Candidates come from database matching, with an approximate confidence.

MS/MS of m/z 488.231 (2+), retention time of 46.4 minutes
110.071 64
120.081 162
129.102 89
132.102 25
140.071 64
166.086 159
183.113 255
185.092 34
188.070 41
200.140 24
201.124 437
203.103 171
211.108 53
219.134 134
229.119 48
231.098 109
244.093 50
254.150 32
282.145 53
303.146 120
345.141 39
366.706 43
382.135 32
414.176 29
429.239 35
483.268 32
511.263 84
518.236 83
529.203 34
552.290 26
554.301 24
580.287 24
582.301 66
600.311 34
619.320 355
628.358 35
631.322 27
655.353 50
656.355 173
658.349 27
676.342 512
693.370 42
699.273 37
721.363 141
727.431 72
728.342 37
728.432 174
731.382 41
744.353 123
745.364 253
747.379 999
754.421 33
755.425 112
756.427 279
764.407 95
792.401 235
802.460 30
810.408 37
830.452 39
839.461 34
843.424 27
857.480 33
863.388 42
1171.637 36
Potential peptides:
1. TENLSQHF [99%]
Monoisotopic mass: 974.4458 Da
Share of listed intensity explained: 18%
From protein: LIM domain and actin-binding protein 1 (LIMA1, Q9UHB6)
Organism: Homo sapiens
Measured neutral mass: 974.447 Da
Residues whose order the peaks leave open: T1-E2, S5-Q6
Fragment assignments: y1 166.086, y2 303.146, y4 518.236, y5 631.322, y6 745.364, b2 231.098, b3 345.141, y3-NH3 414.176, y6-NH3 728.342, a2 203.103, imm. H 110.071, imm. F 120.081
Probably mixed in: EVAGPREAF, 2+, precursor 488.25. Ions: b2 229.119, y5 619.320, y6 676.342, y7 747.379, b8 810.408

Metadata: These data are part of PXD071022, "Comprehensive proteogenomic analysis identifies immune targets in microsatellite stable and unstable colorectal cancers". The sample was obtained from Homo sapiens. Conditions of this sample: material: primary tumor tissue (large intestine); clinical group: colorectal adenocarcinoma; extract: HLA class I peptides (W6/32 immunoprecipitation). The peptides went into the measurement without being digested by a protease. Data were collected on Orbitrap Ascend.